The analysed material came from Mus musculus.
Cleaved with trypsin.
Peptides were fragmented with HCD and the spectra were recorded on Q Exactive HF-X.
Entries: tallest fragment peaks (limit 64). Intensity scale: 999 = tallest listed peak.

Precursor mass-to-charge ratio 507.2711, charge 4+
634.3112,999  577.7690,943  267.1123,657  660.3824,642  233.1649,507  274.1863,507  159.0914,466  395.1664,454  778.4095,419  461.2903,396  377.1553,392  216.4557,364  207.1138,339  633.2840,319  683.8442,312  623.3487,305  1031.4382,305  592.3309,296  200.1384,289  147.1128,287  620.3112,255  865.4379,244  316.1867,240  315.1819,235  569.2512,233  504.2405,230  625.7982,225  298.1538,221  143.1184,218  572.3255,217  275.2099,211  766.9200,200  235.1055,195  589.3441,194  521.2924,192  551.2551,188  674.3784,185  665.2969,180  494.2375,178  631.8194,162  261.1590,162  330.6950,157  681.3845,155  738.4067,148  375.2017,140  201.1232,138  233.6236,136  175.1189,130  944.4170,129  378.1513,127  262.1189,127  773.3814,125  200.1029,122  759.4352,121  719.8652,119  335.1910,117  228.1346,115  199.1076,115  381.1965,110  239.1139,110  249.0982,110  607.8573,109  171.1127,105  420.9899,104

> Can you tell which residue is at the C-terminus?
That is lysine (K).

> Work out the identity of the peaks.
mz,ion
143.1184,internal VA-CO
147.1128,y1
159.0914,imm(W)
171.1127,internal VA
200.1029,internal AQ
200.1384,internal QV-CO
228.1346,internal QV
239.1139,a2
249.0982,b2-H2O
262.1189,internal NF
267.1123,b2
275.2099,y2
315.1819,internal WK
330.6950,y5++
377.1553,b3-H2O
395.1664,b3
461.2903,y3
494.2375,b4
551.2551,b5
569.2512,b10-NH3++
577.7690,b10++
589.3441,y4
607.8573,y10++
625.7982,b11-NH3++
634.3112,b11++
660.3824,y5
665.2969,b6
681.3845,y11++
683.8442,b12++
738.4067,y12++
766.9200,y13++

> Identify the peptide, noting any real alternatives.
HEQVGNFARDLVAQWKK (confidence 0.99)

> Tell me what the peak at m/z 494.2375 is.
Assignment for m/z 494.2375: b4, i.e. the first 4 residues (HEQV), charge 1+.

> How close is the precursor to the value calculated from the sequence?
The theoretical m/z is 507.2709, which gives an error of +0.4 ppm.

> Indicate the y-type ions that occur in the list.
y1, y2, y3, y4, y5, y10, y11, y12 and y13.

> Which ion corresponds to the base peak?
m/z 634.3112 is labelled b11++, which refers to the first 11 residues (HEQVGNFARDL), charge 2+.